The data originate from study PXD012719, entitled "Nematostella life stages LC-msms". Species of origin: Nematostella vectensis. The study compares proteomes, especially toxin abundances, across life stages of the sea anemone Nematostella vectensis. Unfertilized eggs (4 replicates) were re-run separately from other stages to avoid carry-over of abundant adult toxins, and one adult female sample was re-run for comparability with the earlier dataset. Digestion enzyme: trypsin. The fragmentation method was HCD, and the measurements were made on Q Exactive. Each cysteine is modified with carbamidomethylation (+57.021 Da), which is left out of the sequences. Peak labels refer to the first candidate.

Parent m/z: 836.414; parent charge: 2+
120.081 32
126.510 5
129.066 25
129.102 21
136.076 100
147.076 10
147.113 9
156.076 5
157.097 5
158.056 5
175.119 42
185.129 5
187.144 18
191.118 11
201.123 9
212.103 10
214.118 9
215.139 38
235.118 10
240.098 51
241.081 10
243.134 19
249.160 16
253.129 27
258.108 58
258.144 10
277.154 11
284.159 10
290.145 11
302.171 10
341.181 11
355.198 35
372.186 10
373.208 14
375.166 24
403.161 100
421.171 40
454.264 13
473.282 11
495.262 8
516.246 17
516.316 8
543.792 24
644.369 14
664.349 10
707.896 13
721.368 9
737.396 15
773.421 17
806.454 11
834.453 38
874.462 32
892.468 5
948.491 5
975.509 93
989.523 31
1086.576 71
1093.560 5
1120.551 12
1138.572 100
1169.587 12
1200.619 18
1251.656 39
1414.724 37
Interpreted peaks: [(403.161, "b3-H2O"), (1138.572, "y9"), (136.076, "imm(Y)"), (975.509, "y8"), (258.108, "b2"), (240.098, "b2-H2O"), (175.119, "y1"), (421.171, "b3"), (1251.656, "y10"), (1414.724, "y11"), (874.462, "y7"), (773.421, "y6"), (516.246, "b4-H2O"), (249.160, "int(YL-CO)"), (644.369, "y5"), (277.154, "int(YL)"), (290.145, "y2"), (241.081, "b2-NH3"), (516.316, "y4")]
Assignment: EQYLYTTEQLLDR
Chance of being right: 99%
Calculated mass: 1670.8152 Da
Cleavages seen: 10 of 12
Source protein: AAA+ ATPase domain-containing protein (NEMVEDRAFT_v1g107005, A7S706)
Species: Nematostella vectensis
Neutral mass: 1670.813 Da
Order taken from the database: E1-Q2